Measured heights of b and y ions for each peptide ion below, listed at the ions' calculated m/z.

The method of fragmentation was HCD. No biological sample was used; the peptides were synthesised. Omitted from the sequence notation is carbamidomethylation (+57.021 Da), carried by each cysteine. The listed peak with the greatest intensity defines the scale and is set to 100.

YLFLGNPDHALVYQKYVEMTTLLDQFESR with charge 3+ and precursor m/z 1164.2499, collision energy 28
-----
(175.12 29.1) "y1"
(262.15 27.5) "y2"
(277.15 78.6) "b2"
(391.19 8.0) "y3"
(424.22 57.0) "b3"
(538.26 15.1) "y4"
(666.32 59.2) "y5"
(670.85 6.9) "b12²⁺"
(708.37 10.6) "b6"
(735.35 5.5) "y12²⁺"
(781.35 54.9) "y6"
(816.41 6.6) "b14²⁺"
(894.43 56.2) "y7"
(930.46 18.7) "y15²⁺"
(961.99 32.7) "b16²⁺"
(994.49 7.6) "y16²⁺"
(1007.52 41.9) "y8"
(1011.53 17.9) "b17²⁺"
(1057.51 8.9) "b9"
(1076.03 12.6) "y17²⁺"
(1076.05 12.6) "b18²⁺"
(1108.56 60.4) "y9"
(1125.56 5.5) "y18²⁺"
(1128.55 14.5) "b10"
(1141.57 6.8) "b19²⁺"
(1182.10 6.8) "y19²⁺"
(1209.61 69.6) "y10"
(1241.63 34.3) "b11"
(1242.62 14.0) "b21²⁺"
(1286.15 18.1) "y21²⁺"
(1299.16 5.8) "b22²⁺"
(1340.65 100.0) "y11"
(1355.70 7.3) "b23²⁺"
(1392.19 29.0) "y23²⁺"
(1449.21 7.1) "y24²⁺"
(1469.69 64.9) "y12"
(1503.76 21.8) "b13"
(1534.26 15.1) "y26²⁺"
(1550.78 6.0) "b26²⁺"
(1568.76 36.7) "y13"
(1607.80 15.2) "y27²⁺"
(1631.82 19.9) "b14"
(1731.83 33.0) "y14"
(1859.92 8.0) "y15"
-----

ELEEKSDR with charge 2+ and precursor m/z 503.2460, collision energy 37
-----
(175.12 58.9) "y1"
(243.13 30.5) "b2"
(253.14 5.3) "y4²⁺"
(290.15 10.5) "y2"
(317.66 5.6) "y5²⁺"
(372.18 3.9) "b3"
(377.18 73.8) "y3"
(382.18 10.2) "y6²⁺"
(438.72 19.7) "y7²⁺"
(505.27 65.1) "y4"
(634.32 67.5) "y5"
(763.36 100.0) "y6"
-----

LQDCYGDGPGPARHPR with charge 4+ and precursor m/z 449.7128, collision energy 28
-----
(137.08 6.1) "y3³⁺"
(175.12 5.6) "y1"
(242.15 14.7) "b2"
(272.17 4.9) "y2"
(296.50 18.6) "y8³⁺"
(315.51 10.7) "y9³⁺"
(353.85 1.3) "y10³⁺"
(357.18 10.7) "b3"
(367.21 11.4) "y6²⁺"
(395.73 26.9) "y7²⁺"
(409.23 2.2) "y3"
(427.21 3.0) "y12³⁺"
(444.25 61.7) "y8²⁺"
(472.76 100.0) "y9²⁺"
(517.21 38.1) "b4"
(530.28 51.6) "y10²⁺"
(558.79 64.0) "y11²⁺"
(640.32 7.1) "y12²⁺"
(680.27 2.6) "b5"
(737.29 2.0) "b6"
-----

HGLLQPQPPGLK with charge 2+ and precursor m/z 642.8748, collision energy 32
-----
(147.11 12.4) "y1"
(195.09 35.4) "b2"
(260.20 5.4) "y2"
(308.17 27.4) "b3"
(317.22 3.8) "y3"
(387.72 1.3) "b7²⁺"
(414.27 15.8) "y4"
(421.26 19.2) "b4"
(511.32 100.0) "y5"
(549.31 43.6) "b5"
(646.37 4.1) "b6"
(736.44 44.8) "y7"
(774.43 32.5) "b7"
(864.49 6.6) "y8"
(871.48 1.7) "b8"
(977.58 15.4) "y9"
(1025.55 4.0) "b10"
(1090.66 12.6) "y10"
(1138.64 5.0) "b11"
(1147.68 22.6) "y11"
-----

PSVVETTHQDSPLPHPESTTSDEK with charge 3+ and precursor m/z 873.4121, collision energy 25
-----
(147.11 19.6) "y1"
(185.09 17.7) "b2"
(276.16 66.2) "y2"
(284.16 40.8) "b3"
(383.23 23.5) "b4"
(497.22 11.5) "y9²⁺"
(512.27 14.6) "b5"
(565.75 7.8) "y10²⁺"
(591.28 9.3) "b11²⁺"
(614.28 82.5) "y11²⁺"
(639.80 8.9) "b12²⁺"
(696.34 25.6) "b13²⁺"
(714.37 9.9) "b7"
(719.35 12.6) "y13²⁺"
(744.87 7.6) "b14²⁺"
(762.86 95.9) "y14²⁺"
(767.34 12.4) "y7"
(813.40 62.1) "b15²⁺"
(820.38 15.3) "y15²⁺"
(851.43 19.7) "b8"
(884.41 23.5) "y16²⁺"
(952.93 33.2) "y17²⁺"
(979.48 11.3) "b9"
(993.44 100.0) "y9"
(1003.46 22.1) "y18²⁺"
(1020.49 36.6) "b19²⁺"
(1053.98 32.9) "y19²⁺"
(1094.51 42.7) "b10"
(1114.53 13.4) "b21²⁺"
(1118.50 42.0) "y20²⁺"
(1168.04 31.3) "y21²⁺"
(1172.04 62.0) "b22²⁺"
(1181.54 16.5) "b11"
(1217.57 8.1) "y22²⁺"
(1227.55 27.6) "y11"
(1236.56 14.0) "b23²⁺"
(1391.68 29.1) "b13"
-----

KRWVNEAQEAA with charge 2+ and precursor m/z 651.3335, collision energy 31
-----
(161.09 51.6) "y2"
(285.20 16.4) "b2"
(442.74 37.1) "b7²⁺"
(506.77 85.7) "b8²⁺"
(570.35 25.3) "b4"
(571.29 100.0) "b9²⁺"
(606.81 64.7) "b10²⁺"
(684.39 34.1) "b5"
(813.44 53.4) "b6"
(884.47 81.5) "b7"
(1012.53 69.8) "b8"
(1141.57 28.0) "b9"
-----